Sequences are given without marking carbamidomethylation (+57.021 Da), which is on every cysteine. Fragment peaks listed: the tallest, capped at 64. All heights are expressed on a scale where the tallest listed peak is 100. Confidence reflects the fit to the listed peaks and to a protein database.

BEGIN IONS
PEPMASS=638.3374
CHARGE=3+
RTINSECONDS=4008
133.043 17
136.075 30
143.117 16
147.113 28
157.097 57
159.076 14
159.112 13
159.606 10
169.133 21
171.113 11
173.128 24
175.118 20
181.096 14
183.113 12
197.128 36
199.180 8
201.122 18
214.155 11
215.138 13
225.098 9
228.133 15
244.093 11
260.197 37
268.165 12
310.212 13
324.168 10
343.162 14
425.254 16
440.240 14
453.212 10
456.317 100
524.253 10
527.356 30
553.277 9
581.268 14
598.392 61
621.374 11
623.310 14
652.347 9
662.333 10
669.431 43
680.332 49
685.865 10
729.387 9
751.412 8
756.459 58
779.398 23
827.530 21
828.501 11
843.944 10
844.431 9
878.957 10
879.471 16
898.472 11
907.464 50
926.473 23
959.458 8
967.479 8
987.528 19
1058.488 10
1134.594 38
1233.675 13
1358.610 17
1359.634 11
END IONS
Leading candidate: VGADLSHVFCASAAAPVIK
Posterior probability: 99%
Next best: none
Modifications: only the fixed ones
Chemical formula: C85H137N23O25S
Precursor error: +1.4 ppm
Backbone bonds with an ion: 16 of 18
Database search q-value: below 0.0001
From protein: ATP-dependent (S)-NAD(P)H-hydrate dehydratase (NAXD, Q8IW45)
Location: 99-117
Taxon: Homo sapiens
Precursor neutral mass: 1911.990 Da
Order taken from the database: C10-A11, P16-V17
Explained peaks: 147.11 (y1), 260.20 (y2), 456.32 (y4), 527.36 (y5), 598.39 (y6), 669.43 (y7), 756.46 (y8), 987.53 (y10), 1134.59 (y11), 1233.68 (y12), 685.87 (y13++), 729.39 (y14++), 878.96 (y17++), 907.46 (y18++), 157.10 (b2), 228.13 (b3), 343.16 (b4), 680.33 (b7), 779.40 (b8), 926.47 (b9), 898.47 (y18-H2O++), 662.33 (b7-H2O), 751.41 (a8), 159.08 (int AS), 169.13 (int PV-CO), 173.13 (int LS-CO), 183.11 (int LS-H2O), 197.13 (int PV), 201.12 (int LS), 225.10 (int SH), 244.09 (int GAD), 268.17 (int APV), 310.21 (int PVI), 324.17 (int SHV), 453.21 (int DLSH), 133.04 (Imm-C(cam))

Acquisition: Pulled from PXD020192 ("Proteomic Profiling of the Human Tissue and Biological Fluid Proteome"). Species sampled: Homo sapiens. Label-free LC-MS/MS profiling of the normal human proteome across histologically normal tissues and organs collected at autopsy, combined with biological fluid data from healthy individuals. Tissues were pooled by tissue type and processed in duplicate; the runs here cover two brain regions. Sample details: material: frontal cortex; clinical group: normal. Enzyme used for proteolysis: trypsin. Fragmentation: HCD; instrument: Q Exactive HF.